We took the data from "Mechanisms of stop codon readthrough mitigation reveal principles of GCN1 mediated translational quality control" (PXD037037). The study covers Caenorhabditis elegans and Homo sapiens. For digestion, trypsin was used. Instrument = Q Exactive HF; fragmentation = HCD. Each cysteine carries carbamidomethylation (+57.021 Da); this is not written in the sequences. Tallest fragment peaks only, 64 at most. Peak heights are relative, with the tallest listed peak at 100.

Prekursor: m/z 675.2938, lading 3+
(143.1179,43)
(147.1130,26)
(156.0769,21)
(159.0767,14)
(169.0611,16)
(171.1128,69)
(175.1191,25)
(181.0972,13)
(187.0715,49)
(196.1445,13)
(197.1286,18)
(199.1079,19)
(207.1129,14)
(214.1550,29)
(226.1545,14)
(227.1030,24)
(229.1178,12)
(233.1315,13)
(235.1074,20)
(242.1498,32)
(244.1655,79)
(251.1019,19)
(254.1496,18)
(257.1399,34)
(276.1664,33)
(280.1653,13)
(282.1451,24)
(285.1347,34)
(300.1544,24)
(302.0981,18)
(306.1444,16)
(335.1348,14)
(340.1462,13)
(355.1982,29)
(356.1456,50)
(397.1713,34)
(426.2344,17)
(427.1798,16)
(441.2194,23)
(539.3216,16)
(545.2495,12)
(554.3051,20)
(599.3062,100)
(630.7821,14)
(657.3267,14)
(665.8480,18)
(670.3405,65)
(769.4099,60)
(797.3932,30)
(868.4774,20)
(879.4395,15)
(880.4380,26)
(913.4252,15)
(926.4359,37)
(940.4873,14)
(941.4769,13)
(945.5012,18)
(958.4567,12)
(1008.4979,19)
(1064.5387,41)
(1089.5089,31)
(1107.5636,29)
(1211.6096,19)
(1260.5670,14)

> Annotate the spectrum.
y(1) (156.0769); a(2) (159.0767); b(2)-H2O (169.0611); b(2) (187.0715); b(3)-H2O (282.1451); b(3) (300.1544); internal DAD (302.0981); internal YGN (335.1348); b(4)-H2O (397.1713); y(3) (441.2194); y(8)++ (545.2495); y(4) (554.3051); y(10)++ (630.7821); y(6) (797.3932); y(7) (926.4359); y(8) (1089.5089); y(10) (1260.5670)

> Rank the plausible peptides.
EGLDADYGNYENEIREH
Reliability: 99%

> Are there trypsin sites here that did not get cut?
1 missed: after R15.

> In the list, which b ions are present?
b2 and b3.

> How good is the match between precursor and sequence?
The m/z should be 675.2925 in theory, so the error is +2.0 ppm.

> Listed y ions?
y1, y3, y4, y6, y7, y8 and y10.